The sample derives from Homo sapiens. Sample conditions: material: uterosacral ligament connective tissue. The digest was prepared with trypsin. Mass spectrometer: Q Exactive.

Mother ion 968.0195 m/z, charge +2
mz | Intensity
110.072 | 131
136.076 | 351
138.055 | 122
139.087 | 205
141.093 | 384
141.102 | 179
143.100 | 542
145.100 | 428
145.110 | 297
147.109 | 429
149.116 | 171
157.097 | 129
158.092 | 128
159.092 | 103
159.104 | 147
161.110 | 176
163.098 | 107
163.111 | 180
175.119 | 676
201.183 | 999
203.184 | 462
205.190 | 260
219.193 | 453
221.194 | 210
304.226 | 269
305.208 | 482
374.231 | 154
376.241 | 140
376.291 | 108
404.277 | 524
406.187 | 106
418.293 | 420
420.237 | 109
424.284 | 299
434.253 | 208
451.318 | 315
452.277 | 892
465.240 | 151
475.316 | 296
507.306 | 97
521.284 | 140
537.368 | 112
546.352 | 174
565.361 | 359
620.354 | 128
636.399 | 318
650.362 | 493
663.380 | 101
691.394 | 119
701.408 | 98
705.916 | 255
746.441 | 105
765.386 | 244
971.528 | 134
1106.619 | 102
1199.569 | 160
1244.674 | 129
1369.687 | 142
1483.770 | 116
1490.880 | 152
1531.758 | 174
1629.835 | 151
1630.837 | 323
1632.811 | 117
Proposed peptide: [iTRAQ8plex]-VAAAESMPLLLEC[Carbamidomethyl]AR, probability 90%
Modified residues: an iTRAQ 8-plex tag on the N-terminus and carbamidomethylation on C13
Elemental formula: C76[13C]7H143N22[15N]O25S2
Theoretical neutral mass: 1934.0272 Da
Precursor error: -1.4 ppm
Share of listed intensity explained: 15%
Bonds covered: 7 of 14
Identified fragments: 175.119 y1 | 404.277 b1 | 475.316 b2 | 546.352 b3 | 1531.758 y14 | 971.528 y8 | 158.092 y1-NH3 | 376.291 a1 | 406.187 y3 | 746.441 b5